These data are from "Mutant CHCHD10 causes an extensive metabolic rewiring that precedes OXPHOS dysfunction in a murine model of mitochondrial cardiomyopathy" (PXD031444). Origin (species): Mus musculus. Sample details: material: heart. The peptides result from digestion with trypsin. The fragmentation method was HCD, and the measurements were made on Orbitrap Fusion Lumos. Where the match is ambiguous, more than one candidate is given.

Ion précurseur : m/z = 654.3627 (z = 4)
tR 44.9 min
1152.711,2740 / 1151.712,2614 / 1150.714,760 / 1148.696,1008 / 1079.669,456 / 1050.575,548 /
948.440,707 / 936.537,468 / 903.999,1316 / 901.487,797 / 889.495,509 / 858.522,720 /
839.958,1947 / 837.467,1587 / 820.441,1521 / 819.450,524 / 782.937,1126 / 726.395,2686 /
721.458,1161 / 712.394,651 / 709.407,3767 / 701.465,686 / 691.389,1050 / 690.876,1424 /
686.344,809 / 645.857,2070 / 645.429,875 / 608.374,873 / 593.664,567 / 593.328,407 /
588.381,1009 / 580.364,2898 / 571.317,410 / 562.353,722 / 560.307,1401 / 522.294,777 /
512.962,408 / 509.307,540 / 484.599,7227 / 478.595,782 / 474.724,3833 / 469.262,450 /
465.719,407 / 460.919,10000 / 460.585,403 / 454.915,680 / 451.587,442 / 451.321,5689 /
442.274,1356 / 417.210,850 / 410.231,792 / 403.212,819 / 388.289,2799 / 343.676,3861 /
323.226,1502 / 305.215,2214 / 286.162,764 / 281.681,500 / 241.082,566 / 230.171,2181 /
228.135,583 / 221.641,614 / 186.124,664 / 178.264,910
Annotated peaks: y(1) = 451.321 | y(2) = 580.364 | y(3) = 709.407 | y(4) = 837.467 | y(5) = 936.537 | y(6) = 1050.575 | b(1) = 442.274 | b(1)^2+ = 221.641 | b(2) = 571.317 | b(2)^2+ = 286.162 | b(3) = 686.344 | b(3)^2+ = 343.676 | b(4)^2+ = 417.210 | b(5) = 948.440 | b(5)^2+ = 474.724 | b(6)^2+ = 690.876 | b(6)^3+ = 460.919 | b(7)^2+ = 726.395 | b(7)^3+ = 484.599 | b(8)^2+ = 782.937 | b(8)^3+ = 522.294 | b(9)^2+ = 839.958 | b(9)^3+ = 560.307 | b(10)^2+ = 889.495 | b(10)^3+ = 593.328 | y(2)-H2O = 562.353 | y(2)-H2O^2+ = 281.681 | y(3)-H2O = 691.389 | y(4)-H2O = 819.450 | y(4)-NH3 = 820.441 | y(4)-H2O^2+ = 410.231 | b(5)-H2O^2+ = 465.719 | int. IN = 228.135 | whole tag = 305.215 | b(10)^3+ M+1 = 593.664
Rank 1: [+304.2071]-HEDFDK[+304.2071]AINVQEEK[+304.2071] - 0.99
Formula: C97[13C]21H187N23[15N]6O36; Monoisotopic mass: 2613.4220 Da; Precursor mass error: -0.1 ppm; Matched intensity: 68%; Source protein: Spectrin alpha chain, non-erythrocytic 1 (Sptan1, P16546); Species: Mus musculus; Neutral mass: 2613.422 Da